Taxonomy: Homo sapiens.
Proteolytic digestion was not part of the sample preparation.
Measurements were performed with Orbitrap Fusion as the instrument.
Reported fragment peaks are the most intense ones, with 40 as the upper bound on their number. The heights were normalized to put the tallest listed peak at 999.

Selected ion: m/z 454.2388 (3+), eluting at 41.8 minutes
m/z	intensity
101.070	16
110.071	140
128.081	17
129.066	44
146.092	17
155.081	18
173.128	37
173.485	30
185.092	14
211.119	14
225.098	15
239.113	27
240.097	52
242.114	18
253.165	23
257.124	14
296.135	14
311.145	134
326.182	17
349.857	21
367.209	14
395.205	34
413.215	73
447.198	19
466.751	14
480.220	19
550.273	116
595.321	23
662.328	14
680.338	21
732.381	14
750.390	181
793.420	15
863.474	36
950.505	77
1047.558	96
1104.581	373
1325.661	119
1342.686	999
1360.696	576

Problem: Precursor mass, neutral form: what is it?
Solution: 1359.695 Da, which is the difference m/z − 1.00728 multiplied by 3.

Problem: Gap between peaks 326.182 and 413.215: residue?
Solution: Subtraction gives 87.033, which matches the residue mass of serine (S) (87.032).

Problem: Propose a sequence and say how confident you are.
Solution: QQGPSISLHSGLH
Posterior probability: 0.99

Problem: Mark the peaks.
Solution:
101.07  a1
110.07  immonium H
239.11  b2-H2O
240.10  b2-NH3
242.11  int GPS
257.12  b2
296.14  b3-H2O
326.18  y3
349.86  y10^3
395.21  y4-H2O
413.22  y4
466.75  y9-H2O^2
480.22  b5-H2O
550.27  y5
680.34  b7-H2O
732.38  y7-H2O
750.39  y7
793.42  b8-H2O
863.47  y8
950.51  y9
1047.56  y10
1104.58  y11
1360.70  precursor